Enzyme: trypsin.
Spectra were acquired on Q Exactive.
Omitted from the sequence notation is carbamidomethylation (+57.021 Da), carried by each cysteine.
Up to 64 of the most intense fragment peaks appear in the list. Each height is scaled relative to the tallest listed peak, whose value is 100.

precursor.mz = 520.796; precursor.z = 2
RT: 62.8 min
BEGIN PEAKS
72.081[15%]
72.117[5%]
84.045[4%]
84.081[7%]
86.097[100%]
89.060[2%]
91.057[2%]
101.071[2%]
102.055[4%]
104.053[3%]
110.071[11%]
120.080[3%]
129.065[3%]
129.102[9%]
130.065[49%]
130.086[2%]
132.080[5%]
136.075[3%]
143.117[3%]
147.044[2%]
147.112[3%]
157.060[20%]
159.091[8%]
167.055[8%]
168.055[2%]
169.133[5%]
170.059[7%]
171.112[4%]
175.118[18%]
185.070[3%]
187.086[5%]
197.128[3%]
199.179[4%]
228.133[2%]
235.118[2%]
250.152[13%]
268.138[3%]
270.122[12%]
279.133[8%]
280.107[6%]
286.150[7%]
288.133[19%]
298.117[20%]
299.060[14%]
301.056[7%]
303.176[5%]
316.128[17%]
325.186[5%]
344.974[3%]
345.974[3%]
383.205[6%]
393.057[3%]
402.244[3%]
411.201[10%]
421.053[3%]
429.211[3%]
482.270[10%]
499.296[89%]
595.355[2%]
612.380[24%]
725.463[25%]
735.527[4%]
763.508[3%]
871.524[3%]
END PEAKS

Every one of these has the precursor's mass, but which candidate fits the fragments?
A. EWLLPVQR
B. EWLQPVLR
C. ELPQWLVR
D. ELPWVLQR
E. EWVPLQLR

A: EWLLPVQR.

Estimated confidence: almost certain
Explained peaks: 86.097 (immonium L/I), 499.296 (y4), 725.463 (y6), 612.380 (y5), 298.117 (b2-H2O), 288.133 (a2), 175.118 (y1), 316.128 (b2), 72.081 (immonium V), 250.152 (y4 2+), 482.270 (y4-NH3), 411.201 (b3-H2O), 159.091 (immonium W), 286.150 (y2-NH3), 303.176 (y2), 325.186 (PVQ internal), 169.133 (PV-CO internal), 102.055 (a1), 84.045 (immonium E-H2O), 402.244 (y3), 429.211 (b3), 197.128 (PV internal), 228.133 (VQ internal), 101.071 (immonium Q), 595.355 (y5-NH3)